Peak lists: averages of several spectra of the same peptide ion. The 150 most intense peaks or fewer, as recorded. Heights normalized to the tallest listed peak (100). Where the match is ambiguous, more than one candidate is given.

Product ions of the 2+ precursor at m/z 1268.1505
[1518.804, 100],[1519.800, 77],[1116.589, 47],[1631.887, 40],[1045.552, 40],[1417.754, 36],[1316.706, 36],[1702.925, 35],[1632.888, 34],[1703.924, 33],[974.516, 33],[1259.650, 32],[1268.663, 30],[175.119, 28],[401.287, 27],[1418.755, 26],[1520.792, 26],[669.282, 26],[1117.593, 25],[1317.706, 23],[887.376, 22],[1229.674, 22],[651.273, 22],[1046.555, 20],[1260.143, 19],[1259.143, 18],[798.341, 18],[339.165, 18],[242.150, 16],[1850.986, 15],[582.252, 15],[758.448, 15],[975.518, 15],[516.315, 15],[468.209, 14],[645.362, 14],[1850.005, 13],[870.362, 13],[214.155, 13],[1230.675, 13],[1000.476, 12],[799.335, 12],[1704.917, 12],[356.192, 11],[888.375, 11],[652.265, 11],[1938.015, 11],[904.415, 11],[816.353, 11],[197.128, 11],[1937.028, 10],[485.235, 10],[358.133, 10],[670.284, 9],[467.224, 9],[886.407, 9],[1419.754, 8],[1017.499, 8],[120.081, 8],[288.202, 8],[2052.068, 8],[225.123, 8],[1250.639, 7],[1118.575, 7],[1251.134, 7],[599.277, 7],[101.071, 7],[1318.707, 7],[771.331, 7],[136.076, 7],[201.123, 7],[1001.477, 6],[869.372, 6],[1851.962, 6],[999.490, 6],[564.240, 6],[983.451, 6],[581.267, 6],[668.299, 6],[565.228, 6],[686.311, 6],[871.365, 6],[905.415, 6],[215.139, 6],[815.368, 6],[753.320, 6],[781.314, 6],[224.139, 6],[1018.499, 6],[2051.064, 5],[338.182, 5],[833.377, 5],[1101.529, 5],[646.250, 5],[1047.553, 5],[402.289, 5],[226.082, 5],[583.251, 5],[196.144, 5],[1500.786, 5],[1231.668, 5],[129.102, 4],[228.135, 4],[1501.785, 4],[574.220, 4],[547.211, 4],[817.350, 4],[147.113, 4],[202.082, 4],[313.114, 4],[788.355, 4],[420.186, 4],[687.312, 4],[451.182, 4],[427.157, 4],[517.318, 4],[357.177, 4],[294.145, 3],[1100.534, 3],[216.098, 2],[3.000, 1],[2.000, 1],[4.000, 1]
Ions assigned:
- 175.119: y1 +R
- 288.202: y2 +I
- 401.287: y3 +L
- 516.315: y4 +D
- 645.362: y5 +E
- 758.448: y6 +I
- 974.516: y8 +SE
- 1045.552: y9 +A
- 1116.589: y10 +A
- 1229.674: y11 +L
- 1316.706: y12 +S
- 1417.754: y13 +T
- 1518.804: y14 +T
- 1631.887: y15 +I
- 1702.925: y16 +A
- 1850.005: y17 +F
- 1937.028: y18 +S
- 2051.064: y19 +N
- 242.150: b2 +QL
- 356.192: b3 +N
- 485.235: b4 +E
- 599.277: b5 +N
- 686.311: b6 +S
- 833.377: b7 +F
- 904.415: b8 +A
- 1017.499: b9 +I
- 1500.786: y14-H2O
- 224.139: b2-H2O
- 225.123: b2-NH3
- 338.182: b3-H2O
- 339.165: b3-NH3
- 467.224: b4-H2O
- 468.209: b4-NH3
- 581.267: b5-H2O
- 582.252: b5-NH3
- 668.299: b6-H2O
- 669.282: b6-NH3
- 815.368: b7-H2O
- 816.353: b7-NH3
- 886.407: b8-H2O
- 999.490: b9-H2O
- 1000.476: b9-NH3
- 1100.534: b10-H2O
- 1101.529: b10-NH3
- 101.071: a1
- 214.155: a2
- 1259.143: parent-H2O++
- 197.128: int. IT-H2O
- 201.123: int. SL
- 202.082: int. NS
- 215.139: int. IT
- 228.135: int. LN
- 357.177: int. LNE
- 358.133: int. NEN
- 420.186: int. NSFA
- 120.081: imm(F)
- 402.289: y3 isotope
- 517.318: y4 isotope
- 583.251: b5-NH3 isotope
- 670.284: b6-NH3 isotope
- 687.312: b6 isotope
- 817.350: b7-NH3 isotope
- 905.415: b8 isotope
- 975.518: y8 isotope
- 1001.477: b9-NH3 isotope
- 1018.499: b9 isotope
- 1046.555: y9 isotope
- 1047.553: y9 2nd isotope
- 1117.593: y10 isotope
- 1230.675: y11 isotope
- 1231.668: y11 2nd isotope
- 1259.650: parent-H2O++ isotope
- 1260.143: parent-H2O++ 2nd isotope
- 1317.706: y12 isotope
- 1318.707: y12 2nd isotope
- 1418.755: y13 isotope
- 1419.754: y13 2nd isotope
- 1501.785: y14-H2O isotope
- 1519.800: y14 isotope
- 1520.792: y14 2nd isotope
- 1632.888: y15 isotope
- 1703.924: y16 isotope
- 1704.917: y16 2nd isotope
- 1850.986: y17 isotope
- 1851.962: y17 2nd isotope
- 1938.015: y18 isotope
- 2052.068: y19 isotope
Peptide: QLNENSFAITTSLAASEIEDLIR
Confidence: 0.99
PTMs: none; Theoretical neutral mass: 2534.2864 Da; Bonds covered: 20 of 22

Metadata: The sample originates from Escherichia coli. Dissociation method: HCD.